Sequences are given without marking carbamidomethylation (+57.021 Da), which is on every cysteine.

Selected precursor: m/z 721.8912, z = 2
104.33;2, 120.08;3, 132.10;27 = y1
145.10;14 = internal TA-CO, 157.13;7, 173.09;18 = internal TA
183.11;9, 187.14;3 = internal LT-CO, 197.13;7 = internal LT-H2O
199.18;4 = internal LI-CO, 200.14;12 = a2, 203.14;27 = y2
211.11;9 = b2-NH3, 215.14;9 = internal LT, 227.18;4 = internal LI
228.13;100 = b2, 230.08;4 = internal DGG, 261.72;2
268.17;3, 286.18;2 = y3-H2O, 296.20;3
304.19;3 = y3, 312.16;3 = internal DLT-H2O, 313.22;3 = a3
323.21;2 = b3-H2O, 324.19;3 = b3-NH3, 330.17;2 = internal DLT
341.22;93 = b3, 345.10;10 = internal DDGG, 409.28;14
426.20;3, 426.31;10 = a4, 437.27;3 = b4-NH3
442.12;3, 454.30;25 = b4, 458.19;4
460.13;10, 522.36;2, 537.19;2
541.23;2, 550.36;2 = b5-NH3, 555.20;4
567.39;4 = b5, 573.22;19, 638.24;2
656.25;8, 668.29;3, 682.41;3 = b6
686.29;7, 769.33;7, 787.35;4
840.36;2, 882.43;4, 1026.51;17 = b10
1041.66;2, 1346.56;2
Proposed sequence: LNLILDDGGDLTAL (99%)
Formula: C63H107N15O23
Calculated mass: 1441.7664 Da
Precursor error: +1.0 ppm
Cleavages seen: 9 of 13
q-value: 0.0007
Neutral mass: 1441.768 Da
Residues the ladder does not order: L1-N2, D7-D10

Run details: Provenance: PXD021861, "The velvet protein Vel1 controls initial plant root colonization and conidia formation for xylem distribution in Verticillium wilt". The material is from Verticillium dahliae JR2. Experimental condition: strain: JR2; material: mycelium; medium: potato dextrose medium; time: 72 h growth; extract: GFP-Trap affinity pull-down. Proteolysis: trypsin. Run on Q Exactive HF. Peaks come from MaxQuant's processed lists, in which most multiply charged fragments are given as 1+.